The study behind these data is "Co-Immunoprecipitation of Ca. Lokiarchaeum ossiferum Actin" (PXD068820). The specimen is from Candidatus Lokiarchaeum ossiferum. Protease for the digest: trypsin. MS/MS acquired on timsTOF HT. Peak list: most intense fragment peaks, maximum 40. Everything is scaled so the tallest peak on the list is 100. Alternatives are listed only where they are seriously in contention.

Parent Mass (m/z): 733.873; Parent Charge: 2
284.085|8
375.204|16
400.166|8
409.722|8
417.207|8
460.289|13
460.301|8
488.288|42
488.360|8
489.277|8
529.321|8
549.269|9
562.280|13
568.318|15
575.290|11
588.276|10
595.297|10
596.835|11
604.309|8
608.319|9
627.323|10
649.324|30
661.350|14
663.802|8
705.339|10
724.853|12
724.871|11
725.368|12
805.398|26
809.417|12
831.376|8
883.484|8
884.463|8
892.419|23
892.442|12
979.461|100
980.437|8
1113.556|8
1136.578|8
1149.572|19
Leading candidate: IGFGISSGSVGAQMR
Probability: 99%
Runners-up: none in contention
PTMs: none
Molecular formula: C62H103N19O20S
Explained intensity: 50%
Bonds covered: 7 of 14
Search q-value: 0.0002
Protein: Tungsten-containing aldehyde ferredoxin oxidoreductase (NEF87_000184, A0ABY6HK49)
Protein positions: 90-104
Residues the ladder does not order: I1-F3, G8-S9, G11-R15
Fragment matches:
284.085|8 ?
375.204|16 b4
400.166|8 ?
409.722|8 ?
417.207|8 ?
460.289|13 ?
460.301|8 ?
488.288|42 b5
488.360|8 ?
489.277|8 ?
529.321|8 ?
549.269|9 ?
562.280|13 y5
568.318|15 ?
575.290|11 y12++
588.276|10 ?
595.297|10 ?
596.835|11 ?
604.309|8 ?
608.319|9 ?
627.323|10 ?
649.324|30 ?
661.350|14 y6
663.802|8 ?
705.339|10 ?
724.853|12 ?
724.871|11 precursor-H2O++
725.368|12 precursor-NH3++
805.398|26 y8
809.417|12 ?
831.376|8 ?
883.484|8 ?
884.463|8 ?
892.419|23 y9
892.442|12 ?
979.461|100 y10
980.437|8 ?
1113.556|8 ?
1136.578|8 ?
1149.572|19 y12